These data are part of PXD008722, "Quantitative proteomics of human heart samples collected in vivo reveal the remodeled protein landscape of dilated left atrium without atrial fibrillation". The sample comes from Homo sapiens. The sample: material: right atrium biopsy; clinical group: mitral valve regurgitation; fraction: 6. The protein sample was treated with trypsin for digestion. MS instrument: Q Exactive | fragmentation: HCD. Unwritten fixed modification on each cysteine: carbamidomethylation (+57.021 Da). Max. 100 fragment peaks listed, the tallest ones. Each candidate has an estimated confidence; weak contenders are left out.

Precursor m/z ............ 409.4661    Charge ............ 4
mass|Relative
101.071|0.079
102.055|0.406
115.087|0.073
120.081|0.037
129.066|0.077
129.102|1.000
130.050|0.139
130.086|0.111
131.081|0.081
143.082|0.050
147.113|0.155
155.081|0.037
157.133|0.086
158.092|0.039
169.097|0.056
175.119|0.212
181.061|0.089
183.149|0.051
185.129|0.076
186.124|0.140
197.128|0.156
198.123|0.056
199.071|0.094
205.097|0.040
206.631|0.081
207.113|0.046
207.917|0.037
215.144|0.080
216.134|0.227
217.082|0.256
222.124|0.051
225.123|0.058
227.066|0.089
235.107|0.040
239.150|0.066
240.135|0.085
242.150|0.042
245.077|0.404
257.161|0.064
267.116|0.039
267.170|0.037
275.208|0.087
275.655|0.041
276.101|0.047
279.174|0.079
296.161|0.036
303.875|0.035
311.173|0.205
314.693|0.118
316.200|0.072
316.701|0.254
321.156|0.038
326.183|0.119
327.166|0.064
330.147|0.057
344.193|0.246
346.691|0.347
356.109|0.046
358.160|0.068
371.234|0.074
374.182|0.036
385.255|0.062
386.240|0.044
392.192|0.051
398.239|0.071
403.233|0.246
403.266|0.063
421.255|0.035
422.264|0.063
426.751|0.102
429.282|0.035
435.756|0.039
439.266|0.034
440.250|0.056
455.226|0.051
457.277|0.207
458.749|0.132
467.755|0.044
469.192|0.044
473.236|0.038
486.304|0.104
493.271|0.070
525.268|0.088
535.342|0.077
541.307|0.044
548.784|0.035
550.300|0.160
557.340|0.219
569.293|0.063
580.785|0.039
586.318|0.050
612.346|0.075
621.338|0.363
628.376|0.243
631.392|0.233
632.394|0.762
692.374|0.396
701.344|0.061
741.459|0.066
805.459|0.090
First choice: SKQLEDELAAM[+15.9949]QKK, almost certain
Error: +0.5 ppm; Explained intensity: 55%; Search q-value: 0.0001; Protein: Tropomyosin alpha-3 chain (TPM3, P06753); Residues: 37-50; Measured neutral mass: 1633.835 Da
Peak labels:
ion	m/z
imm Q	101.071
imm E	102.055
y1-H2O	129.102
y1-NH3	130.086
y1	147.113
b2-H2O	198.123
b2	216.134
y2	275.208
y4^2	275.655
y5-CH4SO^2	279.174
y5^2	311.173
y6-CH4SO^2	314.693
a3	316.200
b3-H2O	326.183
b3-NH3	327.166
b3	344.193
y6^2	346.691
int. LED	358.160
y7-CH4SO^2	371.234
y3-H2O	385.255
y3-NH3	386.240
y7^2	403.233
y3	403.266
a4	429.282
y8-CH4SO^2	435.756
b4-H2O	439.266
b4-NH3	440.250
b4	457.277
y8-H2O^2	458.749
y8^2	467.755
y4-CH4SO	486.304
y9-CH4SO^2	493.271
y9^2	525.268
y4	550.300
y5-CH4SO	557.340
b5-NH3	569.293
y10-H2O^2	580.785
b5	586.318
y5	621.338
y6-CH4SO	628.376
y6	692.374
b6	701.344
y7-CH4SO	741.459
y7	805.459